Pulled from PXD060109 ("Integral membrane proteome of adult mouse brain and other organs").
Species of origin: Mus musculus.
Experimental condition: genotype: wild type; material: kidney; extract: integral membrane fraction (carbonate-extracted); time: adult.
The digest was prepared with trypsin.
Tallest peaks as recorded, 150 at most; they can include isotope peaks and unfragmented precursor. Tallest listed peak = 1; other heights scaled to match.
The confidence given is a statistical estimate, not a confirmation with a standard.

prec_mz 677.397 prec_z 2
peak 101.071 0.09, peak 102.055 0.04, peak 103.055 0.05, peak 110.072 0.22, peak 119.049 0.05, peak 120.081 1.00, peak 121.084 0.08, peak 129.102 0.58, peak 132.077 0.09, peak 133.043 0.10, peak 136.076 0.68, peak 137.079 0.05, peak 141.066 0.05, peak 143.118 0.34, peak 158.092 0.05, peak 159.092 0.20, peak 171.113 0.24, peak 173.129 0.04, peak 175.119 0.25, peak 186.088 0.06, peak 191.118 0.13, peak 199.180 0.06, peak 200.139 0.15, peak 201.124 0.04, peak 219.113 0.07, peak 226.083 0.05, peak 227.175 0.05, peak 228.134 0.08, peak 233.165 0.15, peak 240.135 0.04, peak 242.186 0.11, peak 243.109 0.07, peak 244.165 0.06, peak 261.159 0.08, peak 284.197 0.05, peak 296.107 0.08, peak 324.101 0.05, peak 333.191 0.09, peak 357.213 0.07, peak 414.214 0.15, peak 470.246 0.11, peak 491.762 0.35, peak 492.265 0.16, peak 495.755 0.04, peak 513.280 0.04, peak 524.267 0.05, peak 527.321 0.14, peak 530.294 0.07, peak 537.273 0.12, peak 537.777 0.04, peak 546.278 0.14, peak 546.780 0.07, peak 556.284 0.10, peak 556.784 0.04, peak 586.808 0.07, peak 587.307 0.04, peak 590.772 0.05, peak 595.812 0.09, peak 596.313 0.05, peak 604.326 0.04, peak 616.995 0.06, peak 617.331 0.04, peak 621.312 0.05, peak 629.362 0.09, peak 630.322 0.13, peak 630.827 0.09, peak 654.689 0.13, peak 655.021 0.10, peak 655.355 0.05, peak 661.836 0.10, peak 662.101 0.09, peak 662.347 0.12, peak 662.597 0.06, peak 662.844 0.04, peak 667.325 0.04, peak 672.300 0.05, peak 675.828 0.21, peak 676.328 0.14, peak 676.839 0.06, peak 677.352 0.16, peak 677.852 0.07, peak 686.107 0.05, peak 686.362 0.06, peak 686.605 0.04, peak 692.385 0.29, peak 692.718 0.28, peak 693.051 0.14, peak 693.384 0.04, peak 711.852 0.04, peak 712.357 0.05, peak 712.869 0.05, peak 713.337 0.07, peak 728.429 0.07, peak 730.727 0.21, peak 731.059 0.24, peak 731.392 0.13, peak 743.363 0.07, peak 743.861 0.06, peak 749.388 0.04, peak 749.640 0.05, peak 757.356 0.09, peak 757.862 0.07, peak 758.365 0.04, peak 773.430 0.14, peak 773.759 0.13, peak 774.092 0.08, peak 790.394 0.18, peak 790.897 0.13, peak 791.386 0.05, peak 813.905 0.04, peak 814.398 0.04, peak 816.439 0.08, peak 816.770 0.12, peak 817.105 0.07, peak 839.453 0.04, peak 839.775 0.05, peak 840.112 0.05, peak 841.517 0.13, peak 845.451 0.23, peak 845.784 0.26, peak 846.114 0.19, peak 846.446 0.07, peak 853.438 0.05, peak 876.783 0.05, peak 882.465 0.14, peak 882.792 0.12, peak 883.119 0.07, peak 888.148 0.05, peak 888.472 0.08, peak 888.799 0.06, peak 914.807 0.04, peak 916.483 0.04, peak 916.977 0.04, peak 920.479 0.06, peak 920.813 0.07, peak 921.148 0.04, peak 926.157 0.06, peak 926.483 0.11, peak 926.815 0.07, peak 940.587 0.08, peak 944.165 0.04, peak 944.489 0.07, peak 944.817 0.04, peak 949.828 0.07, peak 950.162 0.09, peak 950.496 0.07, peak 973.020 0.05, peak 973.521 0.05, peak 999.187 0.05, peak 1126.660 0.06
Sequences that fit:
#1 NLWVLVVGQTPK: fairly confident, 90%
PTMs: none
Formula: C64H104N16O16
Calculated monoisotopic mass: 1352.7816 Da
Bonds covered: 7 of 11
Observed mass: 1352.779 Da
Order not fixed by the main ion series: N1-L2, G8-T10, P11-K12
Assignments: Q immonium (101.071), y1-H2O (129.102), W immonium (159.092), a2 (200.139), b2 (228.134), y2 (244.165), b3 (414.214), b4 (513.280), y5 (530.294), y6 (629.362), y7 (728.429), y8 (841.517), y9 (940.587), y10 (1126.660)